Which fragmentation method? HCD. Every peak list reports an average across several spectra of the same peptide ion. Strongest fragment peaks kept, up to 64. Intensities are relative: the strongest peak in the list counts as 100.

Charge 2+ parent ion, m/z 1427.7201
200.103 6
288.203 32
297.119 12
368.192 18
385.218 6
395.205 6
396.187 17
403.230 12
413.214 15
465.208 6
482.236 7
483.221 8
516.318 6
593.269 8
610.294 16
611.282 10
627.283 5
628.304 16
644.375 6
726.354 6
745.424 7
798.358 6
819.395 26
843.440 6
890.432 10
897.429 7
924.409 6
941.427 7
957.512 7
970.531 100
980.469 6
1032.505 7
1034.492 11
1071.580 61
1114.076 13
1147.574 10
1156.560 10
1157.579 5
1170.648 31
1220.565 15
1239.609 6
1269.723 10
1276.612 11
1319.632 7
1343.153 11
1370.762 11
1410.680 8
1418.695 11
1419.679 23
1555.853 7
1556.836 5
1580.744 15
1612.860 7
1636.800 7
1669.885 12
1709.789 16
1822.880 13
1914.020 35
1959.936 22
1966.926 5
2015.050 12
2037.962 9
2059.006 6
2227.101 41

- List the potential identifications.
  1) QANVSQPDTPFGGGQTVVTPQTQIDLR, 99%

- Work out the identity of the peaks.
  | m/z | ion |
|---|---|
| 970.531 | y8 |
| 1071.580 | y9 |
| 2227.101 | y21 |
| 1914.020 | y18 |
| 288.203 | y2 |
| 1170.648 | y10 |
| 396.187 | b4-NH3 |
| 628.304 | b6 |
| 610.294 | b6-H2O |
| 413.214 | b4 |
| 1114.076 | y21++ |
| 1669.885 | y16 |
| 403.230 | y3 |
| 297.119 | b3-NH3 |
| 2015.050 | y19 |
| 1370.762 | y12 |
| 1418.695 | p-H2O++ |
| 611.282 | b6-NH3 |
| 1269.723 | y11 |
| 483.221 | b5-NH3 |
| 745.424 | y6 |
| 941.427 | b9 |
| 1612.860 | y15 |
| 957.512 | y18++ |
| 1555.853 | y14 |
| 482.236 | b5-H2O |
| 200.103 | b2 |
| 385.218 | y3-H2O |
| 395.205 | b4-H2O |
| 644.375 | y5 |
| 924.409 | b9-NH3 |
| 516.318 | y4 |
| 1556.836 | y14 M+1 |